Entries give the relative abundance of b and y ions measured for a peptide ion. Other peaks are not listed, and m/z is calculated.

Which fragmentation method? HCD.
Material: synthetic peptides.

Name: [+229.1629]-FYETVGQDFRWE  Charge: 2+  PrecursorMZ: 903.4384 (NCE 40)
```text
334.140; 130 [y2+]
377.239; 480 [b1+]
490.241; 90 [y3+]
540.302; 200 [b2+]
637.309; 1000 [y4+]
669.345; 430 [b3+]
736.872; 40 [b10++]
770.392; 400 [b4+]
869.461; 160 [b5+]
880.395; 10 [y6+]
926.482; 120 [b6+]
937.416; 100 [y7+]
1036.485; 70 [y8+]
1054.541; 70 [b7+]
1137.532; 120 [y9+]
1169.568; 210 [b8+]
1266.575; 70 [y10+]
1316.636; 30 [b9+]
1429.638; 90 [y11+]
```

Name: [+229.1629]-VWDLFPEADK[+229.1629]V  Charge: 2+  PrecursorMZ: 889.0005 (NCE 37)
```text
329.239; 840 [b1+]
444.255; 20 [y6++]
475.344; 630 [y2+]
515.318; 180 [b2+]
590.371; 100 [y3+]
630.345; 1000 [b3+]
661.408; 160 [y4+]
743.429; 490 [b4+]
790.451; 50 [y5+]
887.504; 770 [y6+]
890.497; 380 [b5+]
1034.572; 210 [y7+]
1116.593; 50 [b7+]
1147.656; 150 [y8+]
1187.630; 30 [b8+]
1262.683; 70 [y9+]
1302.657; 100 [b9+]
1448.762; 140 [y10+]
```

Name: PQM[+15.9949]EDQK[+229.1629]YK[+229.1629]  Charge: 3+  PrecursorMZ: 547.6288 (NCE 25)
```text
226.119; 400 [b2+]
373.154; 90 [b3+]
376.276; 80 [y1+]
448.802; 170 [y3++]
502.197; 40 [b4+]
512.831; 460 [y4++]
539.339; 120 [y2+]
551.774; 90 [b7++]
570.345; 180 [y5++]
617.224; 140 [b5+]
633.305; 30 [b8++]
634.866; 300 [y6++]
708.384; 1000 [y7++]
772.413; 190 [y8++]
```

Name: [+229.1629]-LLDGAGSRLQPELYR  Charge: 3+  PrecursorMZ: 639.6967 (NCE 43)
```text
175.119; 1000 [y1+]
338.182; 120 [y2+]
339.184; 40 [y5++]
343.254; 630 [b1+]
451.266; 340 [y3+]
456.338; 270 [b2+]
500.293; 130 [b8++]
537.806; 30 [y8++]
556.835; 40 [b9++]
571.365; 590 [b3+]
580.309; 60 [y4+]
581.322; 60 [y9++]
609.833; 10 [y10++]
620.864; 220 [b10++]
628.387; 240 [b4+]
645.352; 20 [y11++]
673.862; 710 [y12++]
677.362; 580 [y5+]
699.424; 90 [b5+]
731.376; 170 [y13++]
733.912; 190 [b12++]
756.445; 80 [b6+]
787.918; 60 [y14++]
805.420; 110 [y6+]
843.477; 40 [b7+]
918.504; 170 [y7+]
```